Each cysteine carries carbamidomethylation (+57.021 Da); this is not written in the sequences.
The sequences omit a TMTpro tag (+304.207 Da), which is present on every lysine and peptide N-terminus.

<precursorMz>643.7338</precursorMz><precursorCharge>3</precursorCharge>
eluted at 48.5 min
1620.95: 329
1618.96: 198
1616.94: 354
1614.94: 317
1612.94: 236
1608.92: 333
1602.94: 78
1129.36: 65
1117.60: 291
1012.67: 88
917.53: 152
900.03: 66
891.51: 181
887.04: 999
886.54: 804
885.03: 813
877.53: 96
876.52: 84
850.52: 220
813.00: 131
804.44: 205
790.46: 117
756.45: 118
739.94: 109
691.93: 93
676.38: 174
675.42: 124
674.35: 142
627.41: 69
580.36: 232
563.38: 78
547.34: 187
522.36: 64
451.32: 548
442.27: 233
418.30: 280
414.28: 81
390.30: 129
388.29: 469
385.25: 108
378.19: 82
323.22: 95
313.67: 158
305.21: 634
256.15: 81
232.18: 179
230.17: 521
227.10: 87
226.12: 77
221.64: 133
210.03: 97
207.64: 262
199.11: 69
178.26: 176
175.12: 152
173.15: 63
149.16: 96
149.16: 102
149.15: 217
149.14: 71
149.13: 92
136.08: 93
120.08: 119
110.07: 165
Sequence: LEEQLKEK
Confidence: 99%
Close rivals: none
Formula: C68[13C]21H152N14[15N]6O25
Theoretical neutral mass: 1928.1764 Da
Precursor error: +1.6 ppm
Residues the ladder does not order: none
Explained peaks:
ion	m/z
whole tag	305.21
y1	451.32
b1	418.30
y2	580.36
b4	804.44
b2	547.34
b3	676.38
b5	917.53
a1	390.30
b6^2+	675.42
y7^2+	756.45
b7^2+	739.94
y6^2+	691.93
y3	1012.67
y4^2+	563.38
y5^2+	627.41

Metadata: The material is from Mus musculus. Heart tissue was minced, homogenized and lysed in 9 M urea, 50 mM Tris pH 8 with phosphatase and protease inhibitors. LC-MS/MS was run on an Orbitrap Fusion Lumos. Experimental condition: material: heart. Proteins were proteolysed with trypsin. Fragmentation: HCD; instrument: Orbitrap Fusion Lumos.